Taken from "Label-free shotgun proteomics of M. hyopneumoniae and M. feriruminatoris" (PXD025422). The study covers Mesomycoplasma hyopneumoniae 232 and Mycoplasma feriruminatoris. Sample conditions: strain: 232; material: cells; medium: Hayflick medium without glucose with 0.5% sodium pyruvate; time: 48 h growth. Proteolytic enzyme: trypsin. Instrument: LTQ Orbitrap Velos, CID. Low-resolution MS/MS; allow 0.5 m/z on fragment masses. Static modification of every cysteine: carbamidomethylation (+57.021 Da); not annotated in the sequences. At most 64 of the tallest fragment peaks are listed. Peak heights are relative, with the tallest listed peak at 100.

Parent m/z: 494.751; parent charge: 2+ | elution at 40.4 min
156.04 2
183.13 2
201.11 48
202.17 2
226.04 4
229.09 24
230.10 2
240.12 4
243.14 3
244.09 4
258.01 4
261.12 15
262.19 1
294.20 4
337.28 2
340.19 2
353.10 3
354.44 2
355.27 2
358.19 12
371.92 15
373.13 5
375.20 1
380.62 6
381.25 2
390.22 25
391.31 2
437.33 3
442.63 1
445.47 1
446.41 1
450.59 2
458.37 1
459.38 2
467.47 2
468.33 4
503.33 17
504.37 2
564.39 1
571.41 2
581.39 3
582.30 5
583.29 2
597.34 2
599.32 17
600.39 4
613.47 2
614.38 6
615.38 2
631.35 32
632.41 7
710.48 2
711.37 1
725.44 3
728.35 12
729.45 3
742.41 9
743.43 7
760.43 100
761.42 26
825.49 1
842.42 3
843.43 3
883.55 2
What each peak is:
261.12: y2
390.22: y3
503.33: y4
631.35: y5
760.43: y6
437.33: y7++
229.09: b2
358.19: b3
599.32: b5
728.35: b6
842.42: b7
614.38: y5-NH3
742.41: y6-H2O
371.92: y6-H2O++
340.19: b3-H2O
468.33: b4-H2O
581.39: b5-H2O
582.30: b5-NH3
201.11: a2
571.41: a5
391.31: y3 isotope
504.37: y4 isotope
583.29: b5-NH3 isotope
600.39: b5 isotope
615.38: y5-NH3 isotope
632.41: y5 isotope
729.45: b6 isotope
761.42: y6 isotope
Sequence: DIEQLENK
Certainty: high
Other contenders: none close
Modifications: none
Chemical formula: C41H69N11O17
Calculated mass: 987.4873 Da
Share of listed intensity explained: 82%
Backbone bonds with an ion: 7 of 7
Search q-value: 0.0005
Protein match: Surface lipoprotein (p65, Q5ZZN0)
Protein positions: 470-477
Species: Mesomycoplasma hyopneumoniae
Measured neutral mass: 987.487 Da
Order not fixed by the main ion series: none